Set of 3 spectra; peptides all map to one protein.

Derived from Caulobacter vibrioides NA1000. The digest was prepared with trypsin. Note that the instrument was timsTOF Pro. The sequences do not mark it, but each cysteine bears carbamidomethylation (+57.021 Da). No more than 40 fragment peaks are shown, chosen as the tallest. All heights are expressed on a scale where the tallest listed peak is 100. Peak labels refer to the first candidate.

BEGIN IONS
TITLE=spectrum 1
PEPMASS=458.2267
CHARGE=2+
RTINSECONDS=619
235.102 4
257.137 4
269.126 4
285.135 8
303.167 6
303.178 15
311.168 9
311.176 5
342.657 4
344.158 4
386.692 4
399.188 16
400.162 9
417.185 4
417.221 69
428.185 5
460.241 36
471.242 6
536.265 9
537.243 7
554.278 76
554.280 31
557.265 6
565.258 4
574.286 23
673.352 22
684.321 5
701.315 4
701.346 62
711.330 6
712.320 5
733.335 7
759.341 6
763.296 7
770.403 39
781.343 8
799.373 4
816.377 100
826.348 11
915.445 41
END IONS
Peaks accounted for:
285.135,internal-FH
303.178,y2
344.158,b3-H2O
400.162,internal-DFH
417.221,y3
554.280,y4
684.321,y5-NH3
701.346,y5
816.377,y6
915.445,prec
Proposed sequence: VDFHNQR
Confidence in the match: 99%
Likely interfering peptide: SGPVNPESK, charge 2, m/z 457.73; its peaks: y4 460.241, y5 574.286, y6 673.352, y7 770.403

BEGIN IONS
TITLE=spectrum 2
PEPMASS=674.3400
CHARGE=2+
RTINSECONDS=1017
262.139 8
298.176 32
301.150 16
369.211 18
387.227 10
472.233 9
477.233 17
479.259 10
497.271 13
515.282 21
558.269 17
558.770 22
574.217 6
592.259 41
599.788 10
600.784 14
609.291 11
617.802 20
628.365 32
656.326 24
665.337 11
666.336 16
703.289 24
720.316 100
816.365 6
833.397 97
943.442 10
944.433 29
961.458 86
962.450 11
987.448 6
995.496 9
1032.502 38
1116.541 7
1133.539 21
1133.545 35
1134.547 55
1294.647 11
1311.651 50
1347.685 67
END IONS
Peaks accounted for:
262.139,y2
298.176,b3-H2O
301.150,internal-TAQ
369.211,b4-H2O
387.227,b4
472.233,y8-H2O(2+)
477.233,y4
497.271,b5-H2O
515.282,b5
558.269,y10-H2O(2+)
558.770,y10-NH3(2+)
592.259,y5
609.291,y11-NH3(2+)
617.802,y11(2+)
628.365,b6
665.337,prec-H2O(2+)
703.289,y6-NH3
720.316,y6
816.365,y7-NH3
833.397,y7
943.442,y8-H2O
944.433,y8-NH3
961.458,y8
1032.502,y9
1133.545,y10
1347.685,prec
Proposed sequence: LTTAQIQDSQDK
Confidence in the match: 99%

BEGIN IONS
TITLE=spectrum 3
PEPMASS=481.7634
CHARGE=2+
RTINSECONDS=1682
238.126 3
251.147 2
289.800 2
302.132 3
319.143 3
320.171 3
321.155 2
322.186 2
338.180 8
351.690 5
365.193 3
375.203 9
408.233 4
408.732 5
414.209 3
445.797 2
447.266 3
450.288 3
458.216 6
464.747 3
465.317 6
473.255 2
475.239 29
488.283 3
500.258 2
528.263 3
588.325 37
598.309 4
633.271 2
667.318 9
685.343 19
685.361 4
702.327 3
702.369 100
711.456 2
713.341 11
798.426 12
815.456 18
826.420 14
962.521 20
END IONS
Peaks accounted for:
320.171,y2-H2O
321.155,y2-NH3
338.180,y2
351.690,y5(2+)
365.193,internal-NLH
375.203,b3
408.233,y6(2+)
458.216,y3-NH3
473.255,prec-NH3(2+)
475.239,y3
488.283,b4
588.325,y4
685.343,y5-NH3
702.369,y5
798.426,y6-NH3
815.456,y6
962.521,prec
Proposed sequence: FLNLHYR
Confidence in the match: 99%

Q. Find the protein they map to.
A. Two-component response regulator (CCNA_02783, A0A0H3CD37).

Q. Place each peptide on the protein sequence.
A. FLNLHYR (79-85), VDFHNQR (99-105), LTTAQIQDSQDK (219-230).

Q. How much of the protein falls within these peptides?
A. Together they cover 26 out of 508 residues (5%).